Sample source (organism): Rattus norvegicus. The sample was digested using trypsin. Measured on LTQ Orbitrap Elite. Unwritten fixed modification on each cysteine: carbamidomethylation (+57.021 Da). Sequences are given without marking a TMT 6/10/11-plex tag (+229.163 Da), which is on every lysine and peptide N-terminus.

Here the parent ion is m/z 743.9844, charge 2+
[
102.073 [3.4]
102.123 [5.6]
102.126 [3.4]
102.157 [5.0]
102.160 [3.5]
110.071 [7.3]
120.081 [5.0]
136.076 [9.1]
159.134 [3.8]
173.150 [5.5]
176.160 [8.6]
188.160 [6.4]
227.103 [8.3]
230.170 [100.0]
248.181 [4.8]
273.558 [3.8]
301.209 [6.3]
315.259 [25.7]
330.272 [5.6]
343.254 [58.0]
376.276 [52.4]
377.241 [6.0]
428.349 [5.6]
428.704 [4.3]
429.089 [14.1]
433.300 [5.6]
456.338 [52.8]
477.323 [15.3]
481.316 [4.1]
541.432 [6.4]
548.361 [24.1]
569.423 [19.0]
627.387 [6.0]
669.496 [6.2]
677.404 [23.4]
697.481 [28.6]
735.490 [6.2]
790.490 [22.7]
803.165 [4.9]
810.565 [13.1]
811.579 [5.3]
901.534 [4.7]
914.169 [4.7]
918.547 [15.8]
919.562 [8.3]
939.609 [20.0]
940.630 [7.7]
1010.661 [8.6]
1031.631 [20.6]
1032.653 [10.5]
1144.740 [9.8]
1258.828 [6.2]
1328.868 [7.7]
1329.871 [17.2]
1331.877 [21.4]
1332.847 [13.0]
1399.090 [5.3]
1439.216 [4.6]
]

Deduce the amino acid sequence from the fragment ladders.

The 2+ precursor ion, m/z 743.9844, has neutral mass 1485.954 Da.

y ions, from the C-terminus, starting at water plus a proton (19.018):
y1 376.276: +357.258 = K(+229.16)
y2 477.323: +101.047 = T
y3 548.361: +71.038 = A
y4 677.404: +129.043 = E
y5 790.490: +113.086 = L/I
y6 918.547: +128.057 = Q
y7 1031.631: +113.084 = L/I
Beyond the last y ion, up to the whole peptide (MH+): 455.33 = possibly L/I + L/I, after taking off the terminal +229.16

b-ion ladder, read starting at the N-terminus, from a single proton (1.007):
b1 343.254: +342.247 = L/I with the terminal +229.16
b2 456.338: +113.084 = L/I
b3 569.423: +113.085 = L/I
b4 697.481: +128.058 = Q
b5 810.565: +113.084 = L/I
b6 939.609: +129.044 = E
Final b -> MH+ less water: 529.34 = a gap of unknown composition

The peptide LLLQLEATK is the match, with a theoretical mass of 1485.954 Da. The steps do not tell L from I, so the letters chosen there are not shown by the ladders.

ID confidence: near certain
Assigned peaks:
m/z 230.170: tag ion
m/z 315.259: a1+
m/z 343.254: b1+
m/z 376.276: y1+
m/z 428.349: a2+
m/z 456.338: b2+
m/z 477.323: y2+
m/z 541.432: a3+
m/z 548.361: y3+
m/z 569.423: b3+
m/z 677.404: y4+
m/z 697.481: b4+
m/z 790.490: y5+
m/z 810.565: b5+
m/z 918.547: y6+
m/z 939.609: b6+
m/z 1031.631: y7+